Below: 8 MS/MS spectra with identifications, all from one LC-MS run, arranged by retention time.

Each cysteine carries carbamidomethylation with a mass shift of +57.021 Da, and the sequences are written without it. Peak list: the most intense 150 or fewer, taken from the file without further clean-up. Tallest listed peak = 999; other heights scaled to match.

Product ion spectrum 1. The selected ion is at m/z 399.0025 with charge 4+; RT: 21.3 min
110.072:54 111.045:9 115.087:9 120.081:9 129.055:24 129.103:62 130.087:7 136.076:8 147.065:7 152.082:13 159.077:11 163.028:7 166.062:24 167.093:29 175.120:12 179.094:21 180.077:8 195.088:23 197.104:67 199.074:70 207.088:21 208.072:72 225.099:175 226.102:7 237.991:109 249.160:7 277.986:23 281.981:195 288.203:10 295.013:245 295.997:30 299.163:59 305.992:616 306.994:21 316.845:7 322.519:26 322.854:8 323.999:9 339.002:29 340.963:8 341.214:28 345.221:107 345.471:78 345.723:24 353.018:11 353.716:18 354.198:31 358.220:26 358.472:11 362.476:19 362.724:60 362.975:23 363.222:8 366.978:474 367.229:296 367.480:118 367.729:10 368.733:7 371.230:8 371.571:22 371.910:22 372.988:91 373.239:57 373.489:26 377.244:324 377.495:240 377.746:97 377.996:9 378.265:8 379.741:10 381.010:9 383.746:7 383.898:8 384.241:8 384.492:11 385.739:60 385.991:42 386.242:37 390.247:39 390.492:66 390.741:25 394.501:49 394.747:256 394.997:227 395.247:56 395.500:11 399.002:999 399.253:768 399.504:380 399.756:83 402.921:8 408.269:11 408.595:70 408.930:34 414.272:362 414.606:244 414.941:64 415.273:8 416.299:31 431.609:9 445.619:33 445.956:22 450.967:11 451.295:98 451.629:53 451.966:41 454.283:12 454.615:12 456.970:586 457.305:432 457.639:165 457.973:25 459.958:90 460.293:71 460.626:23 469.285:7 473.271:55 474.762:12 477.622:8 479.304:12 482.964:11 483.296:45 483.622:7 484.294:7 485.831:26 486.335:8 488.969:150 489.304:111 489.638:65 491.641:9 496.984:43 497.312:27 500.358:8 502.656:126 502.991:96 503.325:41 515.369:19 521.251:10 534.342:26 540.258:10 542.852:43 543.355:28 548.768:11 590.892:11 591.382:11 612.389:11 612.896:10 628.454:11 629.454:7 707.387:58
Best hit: SHKRNSVRLVIRK
Estimated confidence: secure
Fragment matches: 416.30 = y(3) +IRK, 515.37 = y(4) +V, 628.45 = y(5) +L, 485.83 = y(8)^2 +SVR, 542.85 = y(9)^2 +N, 414.27 = y(10)^3 +R, 456.97 = y(11)^3 +K, 502.66 = y(12)^3 +H, 377.24 = y(12)^4, 225.10 = b(2) +SH, 322.52 = b(8)^3, 482.96 = b(12)^3, 129.10 = y(1)-18, 130.09 = y(1)-17, 534.34 = y(9)-17^2, 612.39 = y(10)-17^2, 207.09 = b(2)-18, 474.76 = b(8)-17^2, 197.10 = a(2), 394.50 = precursor-18^4, 394.75 = precursor-17^4, 399.00 = precursor^4, 110.07 = imm H, 226.10 = b(2) M+1, 322.85 = b(8)^3 M+1, 377.50 = y(12)^4 M+1, 377.75 = y(12)^4 M+2, 378.00 = y(12)^4 M+3, 395.00 = precursor-17^4 M+1, 395.25 = precursor-17^4 M+2, 395.50 = precursor-17^4 M+3, 399.25 = precursor^4 M+1, 399.50 = precursor^4 M+2, 399.76 = precursor^4 M+3, 414.61 = y(10)^3 M+1, 414.94 = y(10)^3 M+2, 415.27 = y(10)^3 M+3, 457.31 = y(11)^3 M+1, 457.64 = y(11)^3 M+2, 457.97 = y(11)^3 M+3, 486.34 = y(8)^2 M+1, 502.99 = y(12)^3 M+1, 503.33 = y(12)^3 M+2, 543.36 = y(9)^2 M+1, 612.90 = y(10)-17^2 M+1, 629.45 = y(5) M+1

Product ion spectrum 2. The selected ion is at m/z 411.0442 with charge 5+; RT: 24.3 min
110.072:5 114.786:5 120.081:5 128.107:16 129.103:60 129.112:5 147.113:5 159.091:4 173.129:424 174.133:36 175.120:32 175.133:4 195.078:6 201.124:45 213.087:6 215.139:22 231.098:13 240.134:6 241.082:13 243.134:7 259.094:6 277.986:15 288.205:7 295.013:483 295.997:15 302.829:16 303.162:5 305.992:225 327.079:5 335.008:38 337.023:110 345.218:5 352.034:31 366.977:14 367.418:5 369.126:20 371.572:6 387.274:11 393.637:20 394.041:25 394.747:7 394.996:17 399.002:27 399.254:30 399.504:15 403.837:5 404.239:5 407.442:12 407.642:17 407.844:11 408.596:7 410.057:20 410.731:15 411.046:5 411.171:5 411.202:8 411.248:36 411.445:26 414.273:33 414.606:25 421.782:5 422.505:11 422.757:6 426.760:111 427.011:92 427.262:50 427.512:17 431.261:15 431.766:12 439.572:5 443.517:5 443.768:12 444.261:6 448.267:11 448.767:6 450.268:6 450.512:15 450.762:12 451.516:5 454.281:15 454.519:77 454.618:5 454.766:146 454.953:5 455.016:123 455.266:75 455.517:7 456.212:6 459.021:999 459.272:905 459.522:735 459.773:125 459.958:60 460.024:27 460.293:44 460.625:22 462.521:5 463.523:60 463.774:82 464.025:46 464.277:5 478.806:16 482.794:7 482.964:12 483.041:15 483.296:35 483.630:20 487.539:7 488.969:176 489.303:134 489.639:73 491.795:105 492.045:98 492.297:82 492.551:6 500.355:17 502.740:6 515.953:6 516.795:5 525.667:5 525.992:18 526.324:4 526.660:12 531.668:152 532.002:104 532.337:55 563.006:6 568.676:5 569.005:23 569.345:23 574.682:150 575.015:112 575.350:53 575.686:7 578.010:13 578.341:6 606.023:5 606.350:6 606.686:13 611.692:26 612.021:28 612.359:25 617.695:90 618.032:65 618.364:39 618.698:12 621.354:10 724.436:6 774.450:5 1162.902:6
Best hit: SLEEKSHKRNSVRLVIR
Estimated confidence: secure
Fragment matches: 175.12 = y(1) +R, 288.21 = y(2) +I, 387.27 = y(3) +V, 500.36 = y(4) +L, 421.78 = y(7)^2 +SVR, 478.81 = y(8)^2 +N, 371.57 = y(9)^3 +R, 414.27 = y(10)^3 +K, 459.96 = y(11)^3 +H, 488.97 = y(12)^3 +S, 531.67 = y(13)^3 +K, 574.68 = y(14)^3 +E, 617.70 = y(15)^3 +E, 393.64 = y(16)^5 +L, 201.12 = b(2) +SL, 724.44 = y(12)-17^2, 173.13 = a(2), 407.44 = precursor-18^5, 407.64 = precursor-17^5, 411.05 = precursor^5, 110.07 = imm H, 174.13 = a(2) M+1, 407.84 = precursor-17^5 M+1, 414.61 = y(10)^3 M+1, 460.29 = y(11)^3 M+1, 460.63 = y(11)^3 M+2, 489.30 = y(12)^3 M+1, 489.64 = y(12)^3 M+2, 532.00 = y(13)^3 M+1, 532.34 = y(13)^3 M+2, 575.02 = y(14)^3 M+1, 575.35 = y(14)^3 M+2, 575.69 = y(14)^3 M+3, 618.03 = y(15)^3 M+1, 618.36 = y(15)^3 M+2, 618.70 = y(15)^3 M+3

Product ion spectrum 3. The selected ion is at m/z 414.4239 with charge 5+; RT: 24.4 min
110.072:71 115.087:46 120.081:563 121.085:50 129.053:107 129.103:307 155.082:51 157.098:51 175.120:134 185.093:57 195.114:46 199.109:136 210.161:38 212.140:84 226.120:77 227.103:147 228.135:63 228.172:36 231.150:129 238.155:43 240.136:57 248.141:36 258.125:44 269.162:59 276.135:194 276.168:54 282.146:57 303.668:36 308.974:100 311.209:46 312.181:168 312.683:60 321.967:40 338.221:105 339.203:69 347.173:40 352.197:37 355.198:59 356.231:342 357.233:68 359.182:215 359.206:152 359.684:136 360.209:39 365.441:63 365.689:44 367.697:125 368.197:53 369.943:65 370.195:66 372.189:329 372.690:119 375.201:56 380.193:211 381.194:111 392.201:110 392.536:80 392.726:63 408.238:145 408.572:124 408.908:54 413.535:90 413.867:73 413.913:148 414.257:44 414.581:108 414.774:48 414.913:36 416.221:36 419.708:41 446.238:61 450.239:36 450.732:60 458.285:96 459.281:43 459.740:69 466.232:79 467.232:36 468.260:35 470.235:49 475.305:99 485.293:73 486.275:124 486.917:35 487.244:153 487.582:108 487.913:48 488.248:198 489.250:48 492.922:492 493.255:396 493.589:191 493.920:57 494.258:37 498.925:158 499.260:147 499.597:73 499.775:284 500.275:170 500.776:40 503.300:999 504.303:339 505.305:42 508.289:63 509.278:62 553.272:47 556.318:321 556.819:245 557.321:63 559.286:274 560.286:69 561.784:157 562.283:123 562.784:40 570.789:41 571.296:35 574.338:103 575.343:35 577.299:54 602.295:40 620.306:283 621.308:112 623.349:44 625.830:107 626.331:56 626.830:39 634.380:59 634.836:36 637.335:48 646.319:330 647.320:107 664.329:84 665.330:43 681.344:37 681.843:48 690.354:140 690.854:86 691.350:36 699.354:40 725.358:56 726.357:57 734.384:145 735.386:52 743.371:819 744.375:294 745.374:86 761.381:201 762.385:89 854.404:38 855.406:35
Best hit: KVQFAPEKPGPQPSAETTR
Estimated confidence: secure
Fragment matches: 175.12 = y(1) +R, 276.17 = y(2) +T, 577.30 = y(5) +AET, 664.33 = y(6) +S, 761.38 = y(7) +P, 570.79 = y(11)^2, 634.84 = y(12)^2 +K, 699.35 = y(13)^2 +E, 498.93 = y(14)^3 +P, 228.17 = b(2) +KV, 356.23 = b(3) +Q, 503.30 = b(4) +F, 574.34 = b(5) +A, 359.21 = y(3)-18, 488.25 = y(4)-18, 559.29 = y(5)-18, 646.32 = y(6)-18, 743.37 = y(7)-18, 372.19 = y(7)-18^2, 561.78 = y(11)-18^2, 625.83 = y(12)-18^2, 690.35 = y(13)-18^2, 210.16 = b(2)-18, 338.22 = b(3)-18, 339.20 = b(3)-17, 485.29 = b(4)-18, 486.28 = b(4)-17, 475.31 = a(4), 155.08 = internal PG, 157.10 = internal PS-28, 185.09 = internal PS, 199.11 = internal PE-28, 226.12 = internal PQ, 227.10 = internal PE, 228.14 = internal VQ, 248.14 = internal QF-28, 276.14 = internal QF, 347.17 = internal QFA, 355.20 = internal PEK, 380.19 = internal PGPQ, 509.28 = internal PEKPG, 120.08 = imm F, 121.09 = imm F M+1, 357.23 = b(3) M+1, 360.21 = y(3)-18 M+1, 372.69 = y(7)-18^2 M+1, 381.19 = internal PGPQ M+1, 489.25 = y(4)-18 M+1, 499.26 = y(14)^3 M+1, 499.60 = y(14)^3 M+2, 504.30 = b(4) M+1, 505.31 = b(4) M+2, 560.29 = y(5)-18 M+1, 562.28 = y(11)-18^2 M+1, 562.78 = y(11)-18^2 M+2, 575.34 = b(5) M+1, 626.33 = y(12)-18^2 M+1, 626.83 = y(12)-18^2 M+2, 647.32 = y(6)-18 M+1, 665.33 = y(6) M+1, 690.85 = y(13)-18^2 M+1, 691.35 = y(13)-18^2 M+2, 744.38 = y(7)-18 M+1, 745.37 = y(7)-18 M+2, 762.39 = y(7) M+1

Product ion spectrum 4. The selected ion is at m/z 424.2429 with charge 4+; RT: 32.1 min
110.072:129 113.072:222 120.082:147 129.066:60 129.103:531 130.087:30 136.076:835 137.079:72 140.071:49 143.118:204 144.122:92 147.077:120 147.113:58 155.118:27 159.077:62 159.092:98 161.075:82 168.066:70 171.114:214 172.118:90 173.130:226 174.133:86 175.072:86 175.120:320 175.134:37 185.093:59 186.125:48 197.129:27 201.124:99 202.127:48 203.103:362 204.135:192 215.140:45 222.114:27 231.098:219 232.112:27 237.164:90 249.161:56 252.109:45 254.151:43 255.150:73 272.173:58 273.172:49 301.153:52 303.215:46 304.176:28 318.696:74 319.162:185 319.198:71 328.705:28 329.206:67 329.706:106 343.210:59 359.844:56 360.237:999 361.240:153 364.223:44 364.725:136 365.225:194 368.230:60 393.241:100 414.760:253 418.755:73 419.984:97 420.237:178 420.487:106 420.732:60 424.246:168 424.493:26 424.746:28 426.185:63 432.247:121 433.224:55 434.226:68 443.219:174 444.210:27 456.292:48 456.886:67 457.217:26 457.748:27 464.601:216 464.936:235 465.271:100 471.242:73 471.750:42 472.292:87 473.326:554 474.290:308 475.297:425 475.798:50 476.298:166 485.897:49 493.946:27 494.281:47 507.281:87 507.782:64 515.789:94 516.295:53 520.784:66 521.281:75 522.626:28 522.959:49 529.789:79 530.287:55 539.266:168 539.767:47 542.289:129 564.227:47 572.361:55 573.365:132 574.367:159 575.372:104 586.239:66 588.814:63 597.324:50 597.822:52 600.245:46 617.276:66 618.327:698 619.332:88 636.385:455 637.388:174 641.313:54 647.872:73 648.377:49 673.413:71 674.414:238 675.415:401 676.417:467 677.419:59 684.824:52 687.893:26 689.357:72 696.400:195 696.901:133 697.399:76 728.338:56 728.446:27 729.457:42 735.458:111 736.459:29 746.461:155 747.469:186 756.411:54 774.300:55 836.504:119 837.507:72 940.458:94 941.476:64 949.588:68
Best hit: (ac)-KTSSNGKLSIYLGKR
Estimated confidence: probable
Fragment matches: 175.12 = y(1) +R, 303.22 = y(2) +K, 360.24 = y(3) +G, 473.33 = y(4) +L, 237.16 = y(4)^2, 636.39 = y(5) +Y, 318.70 = y(5)^2, 836.50 = y(7) +SI, 418.76 = y(7)^2, 949.59 = y(8) +L, 475.30 = y(8)^2, 171.11 = b(1) +(ac)-K, 343.21 = y(3)-17, 456.29 = y(4)-17, 254.15 = b(2)-18, 420.73 = b(8)-18^2, 521.28 = b(10)-17^2, 143.12 = a(1), 424.25 = precursor^4, 136.08 = imm Y, 137.08 = imm Y M+1, 361.24 = y(3) M+1, 424.49 = precursor^4 M+1, 424.75 = precursor^4 M+2, 475.80 = y(8)^2 M+1, 637.39 = y(5) M+1, 837.51 = y(7) M+1

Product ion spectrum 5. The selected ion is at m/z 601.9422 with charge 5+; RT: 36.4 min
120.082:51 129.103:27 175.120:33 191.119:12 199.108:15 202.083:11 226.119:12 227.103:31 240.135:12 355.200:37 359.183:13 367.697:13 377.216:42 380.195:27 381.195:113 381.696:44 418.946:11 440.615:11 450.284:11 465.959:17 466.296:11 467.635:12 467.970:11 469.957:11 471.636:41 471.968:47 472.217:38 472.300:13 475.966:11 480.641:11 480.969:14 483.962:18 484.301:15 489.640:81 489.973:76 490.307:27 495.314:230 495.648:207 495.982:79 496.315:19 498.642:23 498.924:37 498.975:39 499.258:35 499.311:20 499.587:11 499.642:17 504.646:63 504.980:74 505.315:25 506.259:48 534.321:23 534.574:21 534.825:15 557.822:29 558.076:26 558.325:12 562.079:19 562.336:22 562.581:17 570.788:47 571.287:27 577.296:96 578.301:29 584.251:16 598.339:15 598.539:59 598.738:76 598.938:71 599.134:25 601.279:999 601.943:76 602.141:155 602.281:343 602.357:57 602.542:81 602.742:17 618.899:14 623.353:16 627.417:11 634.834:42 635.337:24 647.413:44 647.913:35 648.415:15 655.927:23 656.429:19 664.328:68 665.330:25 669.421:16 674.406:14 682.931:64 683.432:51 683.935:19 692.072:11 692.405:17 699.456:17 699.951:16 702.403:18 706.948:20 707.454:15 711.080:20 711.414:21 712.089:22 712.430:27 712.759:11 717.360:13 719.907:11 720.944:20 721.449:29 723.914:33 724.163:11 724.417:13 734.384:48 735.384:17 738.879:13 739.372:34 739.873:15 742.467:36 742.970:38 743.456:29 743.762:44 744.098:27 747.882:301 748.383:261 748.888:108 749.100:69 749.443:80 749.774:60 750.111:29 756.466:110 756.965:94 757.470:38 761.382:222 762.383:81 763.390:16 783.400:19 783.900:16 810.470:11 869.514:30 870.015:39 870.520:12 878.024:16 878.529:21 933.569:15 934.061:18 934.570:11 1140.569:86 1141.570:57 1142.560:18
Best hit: NSVRLVIRKVQFAPEKPGPQPSAETTR
Estimated confidence: probable
Fragment matches: 175.12 = y(1) +R, 377.22 = y(3) +TT, 506.26 = y(4) +E, 577.30 = y(5) +A, 664.33 = y(6) +S, 761.38 = y(7) +P, 381.20 = y(7)^2, 1140.57 = y(11), 570.79 = y(11)^2, 634.83 = y(12)^2 +K, 747.88 = y(14)^2 +PE, 498.92 = y(14)^3, 783.40 = y(15)^2 +A, 202.08 = b(2) +NS, 647.41 = b(11)^2, 720.94 = b(12)^2 +F, 480.97 = b(12)^3, 756.47 = b(13)^2 +A, 504.65 = b(13)^3, 869.51 = b(15)^2 +PE, 933.57 = b(16)^2 +K, 749.10 = b(20)^3, 810.47 = b(22)^3 +PS, 738.88 = y(14)-18^2, 739.37 = y(14)-17^2, 598.34 = precursor-18^5, 598.54 = precursor-17^5, 601.94 = precursor^5, 199.11 = internal PE-28, 226.12 = internal PQ, 227.10 = internal PE, 355.20 = internal PEK, 380.20 = internal PGPQ, 120.08 = imm F, 381.70 = y(7)^2 M+1, 499.26 = y(14)^3 M+1, 504.98 = b(13)^3 M+1, 505.32 = b(13)^3 M+2, 571.29 = y(11)^2 M+1, 578.30 = y(5) M+1, 598.74 = precursor-17^5 M+1, 598.94 = precursor-17^5 M+2, 599.13 = precursor-17^5 M+3, 602.14 = precursor^5 M+1, 635.34 = y(12)^2 M+1, 647.91 = b(11)^2 M+1, 648.42 = b(11)^2 M+2, 665.33 = y(6) M+1, 721.45 = b(12)^2 M+1, 739.87 = y(14)-17^2 M+1, 748.38 = y(14)^2 M+1, 748.89 = y(14)^2 M+2, 756.97 = b(13)^2 M+1, 757.47 = b(13)^2 M+2, 762.38 = y(7) M+1, 763.39 = y(7) M+2, 783.90 = y(15)^2 M+1, 870.02 = b(15)^2 M+1, 870.52 = b(15)^2 M+2, 1141.57 = y(11) M+1

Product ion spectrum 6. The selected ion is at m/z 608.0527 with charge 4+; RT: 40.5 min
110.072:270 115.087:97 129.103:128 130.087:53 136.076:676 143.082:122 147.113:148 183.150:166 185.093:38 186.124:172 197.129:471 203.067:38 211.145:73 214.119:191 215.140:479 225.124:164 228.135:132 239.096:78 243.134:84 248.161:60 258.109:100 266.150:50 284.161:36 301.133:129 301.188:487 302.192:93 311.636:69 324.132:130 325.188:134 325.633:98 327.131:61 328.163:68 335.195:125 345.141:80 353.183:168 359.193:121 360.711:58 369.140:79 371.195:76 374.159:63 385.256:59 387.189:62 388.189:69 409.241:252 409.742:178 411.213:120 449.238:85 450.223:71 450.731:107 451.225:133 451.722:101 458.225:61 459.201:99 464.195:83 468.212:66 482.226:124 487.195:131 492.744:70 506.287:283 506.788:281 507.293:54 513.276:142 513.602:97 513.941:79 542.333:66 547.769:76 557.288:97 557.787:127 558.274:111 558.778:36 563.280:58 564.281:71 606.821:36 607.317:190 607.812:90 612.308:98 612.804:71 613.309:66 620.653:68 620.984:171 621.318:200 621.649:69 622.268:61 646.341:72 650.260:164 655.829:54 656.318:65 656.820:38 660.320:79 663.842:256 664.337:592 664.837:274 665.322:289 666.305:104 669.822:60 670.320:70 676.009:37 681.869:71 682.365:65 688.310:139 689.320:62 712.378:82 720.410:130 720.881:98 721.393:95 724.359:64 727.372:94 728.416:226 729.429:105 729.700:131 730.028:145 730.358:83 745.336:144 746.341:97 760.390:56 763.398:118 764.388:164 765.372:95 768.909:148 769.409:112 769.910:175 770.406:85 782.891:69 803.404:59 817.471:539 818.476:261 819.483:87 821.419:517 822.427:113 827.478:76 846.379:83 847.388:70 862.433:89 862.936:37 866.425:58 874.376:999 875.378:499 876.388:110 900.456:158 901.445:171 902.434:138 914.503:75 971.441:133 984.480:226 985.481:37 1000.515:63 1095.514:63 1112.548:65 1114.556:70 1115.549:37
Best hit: ELYYHGEPLNVNVHVTNN(deam)STK
Estimated confidence: probable
Alternative assignments: ELYYHGEPLNVNVHVTN(deam)NSTK (outside chance)
Same sequence; the site is what is uncertain.
Fragment matches, assuming the first: 147.11 = y(1) +K, 248.16 = y(2) +T, 335.20 = y(3) +S, 450.22 = y(4) +N(deam), 665.32 = y(6) +TN, 764.39 = y(7) +V, 901.45 = y(8) +H, 451.23 = y(8)^2, 1000.52 = y(9) +V, 1114.56 = y(10) +N, 557.79 = y(10)^2, 664.34 = y(12)^2 +NV, 720.88 = y(13)^2 +L, 513.28 = y(14)^3 +P, 862.43 = y(16)^2 +GE, 620.98 = y(17)^3 +H, 729.70 = y(19)^3 +YY, 243.13 = b(2) +EL, 129.10 = y(1)-18, 130.09 = y(1)-17, 655.83 = y(12)-17^2, 712.38 = y(13)-17^2, 225.12 = b(2)-18, 388.19 = b(3)-18, 688.31 = b(5)-18, 745.34 = b(6)-18, 874.38 = b(7)-18, 971.44 = b(8)-18, 215.14 = a(2), 324.13 = internal HGE, 325.19 = internal PLN, 328.16 = internal NVN, 464.20 = internal YYH, 487.20 = internal YHGE, 110.07 = imm H, 136.08 = imm Y, 621.32 = y(17)^3 M+1, 621.65 = y(17)^3 M+2, 664.84 = y(12)^2 M+1, 746.34 = b(6)-18 M+1, 862.94 = y(16)^2 M+1, 875.38 = b(7)-18 M+1, 876.39 = b(7)-18 M+2, 1115.55 = y(10) M+1

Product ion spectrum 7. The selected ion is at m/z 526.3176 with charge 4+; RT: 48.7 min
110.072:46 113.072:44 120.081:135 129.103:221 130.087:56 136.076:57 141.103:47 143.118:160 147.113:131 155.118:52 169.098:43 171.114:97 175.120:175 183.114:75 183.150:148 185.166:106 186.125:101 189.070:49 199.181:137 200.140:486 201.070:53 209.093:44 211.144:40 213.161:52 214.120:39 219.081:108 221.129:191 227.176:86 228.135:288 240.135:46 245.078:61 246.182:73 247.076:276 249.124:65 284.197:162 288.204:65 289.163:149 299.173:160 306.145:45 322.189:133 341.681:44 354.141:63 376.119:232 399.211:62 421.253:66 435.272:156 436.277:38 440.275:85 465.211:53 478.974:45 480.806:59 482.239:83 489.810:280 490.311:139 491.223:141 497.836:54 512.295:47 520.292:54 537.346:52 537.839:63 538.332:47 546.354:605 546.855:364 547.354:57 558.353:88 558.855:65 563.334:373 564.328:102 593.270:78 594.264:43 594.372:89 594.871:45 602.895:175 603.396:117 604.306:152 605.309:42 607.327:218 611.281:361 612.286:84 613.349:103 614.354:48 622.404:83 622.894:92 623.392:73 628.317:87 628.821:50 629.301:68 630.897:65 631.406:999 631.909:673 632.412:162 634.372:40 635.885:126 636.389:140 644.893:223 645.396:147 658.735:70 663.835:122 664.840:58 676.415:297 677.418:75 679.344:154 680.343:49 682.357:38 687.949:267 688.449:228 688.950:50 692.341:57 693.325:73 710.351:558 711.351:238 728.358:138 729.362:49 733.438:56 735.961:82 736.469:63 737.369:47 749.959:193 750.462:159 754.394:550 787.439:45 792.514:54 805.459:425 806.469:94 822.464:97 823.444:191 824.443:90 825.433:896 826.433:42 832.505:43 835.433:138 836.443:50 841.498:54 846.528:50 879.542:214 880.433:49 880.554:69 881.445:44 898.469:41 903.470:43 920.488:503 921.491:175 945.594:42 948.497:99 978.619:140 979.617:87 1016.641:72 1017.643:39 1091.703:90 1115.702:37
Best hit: EGANKEVLGILVSYRVKVK
Estimated confidence: secure
Fragment matches: 147.11 = y(1) +K, 246.18 = y(2) +V, 792.51 = y(6), 879.54 = y(7) +S, 440.28 = y(7)^2, 978.62 = y(8) +V, 489.81 = y(8)^2, 1091.70 = y(9) +L, 546.35 = y(9)^2, 602.90 = y(10)^2 +I, 631.41 = y(11)^2 +G, 687.95 = y(12)^2 +L, 728.36 = b(7), 898.47 = b(9) +LG, 129.10 = y(1)-18, 130.09 = y(1)-17, 480.81 = y(8)-18^2, 537.35 = y(9)-18^2, 537.84 = y(9)-17^2, 622.40 = y(11)-18^2, 622.89 = y(11)-17^2, 354.14 = b(4)-18, 482.24 = b(5)-18, 611.28 = b(6)-18, 306.15 = b(6)-18^2, 710.35 = b(7)-18, 823.44 = b(8)-18, 284.20 = internal LGI, 136.08 = imm Y, 490.31 = y(8)^2 M+1, 546.86 = y(9)^2 M+1, 547.35 = y(9)^2 M+2, 603.40 = y(10)^2 M+1, 612.29 = b(6)-18 M+1, 623.39 = y(11)-17^2 M+1, 631.91 = y(11)^2 M+1, 632.41 = y(11)^2 M+2, 688.45 = y(12)^2 M+1, 688.95 = y(12)^2 M+2, 711.35 = b(7)-18 M+1, 729.36 = b(7) M+1, 824.44 = b(8)-18 M+1, 979.62 = y(8) M+1

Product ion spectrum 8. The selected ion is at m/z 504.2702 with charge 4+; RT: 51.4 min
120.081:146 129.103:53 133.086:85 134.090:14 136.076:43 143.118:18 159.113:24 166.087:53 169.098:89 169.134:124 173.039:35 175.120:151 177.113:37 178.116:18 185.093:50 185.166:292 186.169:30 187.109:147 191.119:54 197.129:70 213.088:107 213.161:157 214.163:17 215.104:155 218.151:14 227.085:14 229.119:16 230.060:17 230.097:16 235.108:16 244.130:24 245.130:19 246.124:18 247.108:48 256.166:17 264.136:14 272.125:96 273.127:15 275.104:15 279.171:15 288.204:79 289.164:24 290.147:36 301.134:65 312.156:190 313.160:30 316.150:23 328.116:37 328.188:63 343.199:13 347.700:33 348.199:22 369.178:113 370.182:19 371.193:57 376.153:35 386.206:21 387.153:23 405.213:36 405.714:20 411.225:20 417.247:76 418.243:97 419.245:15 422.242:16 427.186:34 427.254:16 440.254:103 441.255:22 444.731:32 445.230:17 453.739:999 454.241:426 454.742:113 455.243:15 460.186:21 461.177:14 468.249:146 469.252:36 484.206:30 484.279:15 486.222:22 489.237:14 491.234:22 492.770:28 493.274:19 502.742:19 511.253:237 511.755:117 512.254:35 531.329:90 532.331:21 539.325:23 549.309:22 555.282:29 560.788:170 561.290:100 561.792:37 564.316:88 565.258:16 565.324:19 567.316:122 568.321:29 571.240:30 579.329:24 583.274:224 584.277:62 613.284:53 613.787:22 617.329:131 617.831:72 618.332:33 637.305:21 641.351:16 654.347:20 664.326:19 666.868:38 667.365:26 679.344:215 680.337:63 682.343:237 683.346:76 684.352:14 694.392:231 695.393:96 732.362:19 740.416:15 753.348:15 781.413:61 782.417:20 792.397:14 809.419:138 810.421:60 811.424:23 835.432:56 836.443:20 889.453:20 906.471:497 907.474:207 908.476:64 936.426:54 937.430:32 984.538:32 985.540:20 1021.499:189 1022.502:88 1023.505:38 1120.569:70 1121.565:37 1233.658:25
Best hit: VDPVDGVVLVDPDYLKDR
Estimated confidence: secure
Fragment matches: 175.12 = y(1) +R, 290.15 = y(2) +D, 418.24 = y(3) +K, 531.33 = y(4) +L, 694.39 = y(5) +Y, 347.70 = y(5)^2, 809.42 = y(6) +D, 405.21 = y(6)^2, 906.47 = y(7) +P, 453.74 = y(7)^2, 1021.50 = y(8) +D, 511.25 = y(8)^2, 1120.57 = y(9) +V, 560.79 = y(9)^2, 1233.66 = y(10) +L, 617.33 = y(10)^2, 666.87 = y(11)^2 +V, 215.10 = b(2) +VD, 312.16 = b(3) +P, 411.23 = b(4) +V, 583.27 = b(6) +DG, 682.34 = b(7) +V, 781.41 = b(8) +V, 792.40 = y(6)-17, 889.45 = y(7)-17, 444.73 = y(7)-18^2, 565.26 = b(6)-18, 664.33 = b(7)-18, 187.11 = a(2), 555.28 = a(6), 654.35 = a(7), 169.13 = internal PV-28, 185.09 = internal DP-28, 185.17 = internal VL-28, 197.13 = internal PV, 213.09 = internal DP, 213.16 = internal VL, 244.13 = internal KD, 256.17 = internal GVV, 272.13 = internal VDG, 328.12 = internal DPD, 328.19 = internal LVD, 369.18 = internal PVDG, 371.19 = internal VDGV, 376.15 = internal PDY, 427.19 = internal DPVD, 427.25 = internal VLVD, 468.25 = internal PVDGV, 489.24 = internal PDYL, 567.32 = internal PVDGVV, 732.36 = internal PDYLKD, 136.08 = imm Y, 186.17 = internal VL-28 M+1, 214.16 = internal VL M+1, 273.13 = internal VDG M+1, 313.16 = b(3) M+1, 348.20 = y(5)^2 M+1, 370.18 = internal PVDG M+1, 405.71 = y(6)^2 M+1, 419.25 = y(3) M+1, 445.23 = y(7)-18^2 M+1, 454.24 = y(7)^2 M+1, 454.74 = y(7)^2 M+2, 455.24 = y(7)^2 M+3, 469.25 = internal PVDGV M+1, 511.76 = y(8)^2 M+1, 512.25 = y(8)^2 M+2, 532.33 = y(4) M+1, 561.29 = y(9)^2 M+1, 561.79 = y(9)^2 M+2, 568.32 = internal PVDGVV M+1, 584.28 = b(6) M+1, 617.83 = y(10)^2 M+1, 618.33 = y(10)^2 M+2, 667.37 = y(11)^2 M+1, 683.35 = b(7) M+1, 684.35 = b(7) M+2, 695.39 = y(5) M+1, 782.42 = b(8) M+1, 810.42 = y(6) M+1, 811.42 = y(6) M+2, 907.47 = y(7) M+1, 908.48 = y(7) M+2, 1022.50 = y(8) M+1, 1023.51 = y(8) M+2, 1121.57 = y(9) M+1

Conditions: Organism of origin: Homo sapiens. enzyme=trypsin. Fragmented by HCD.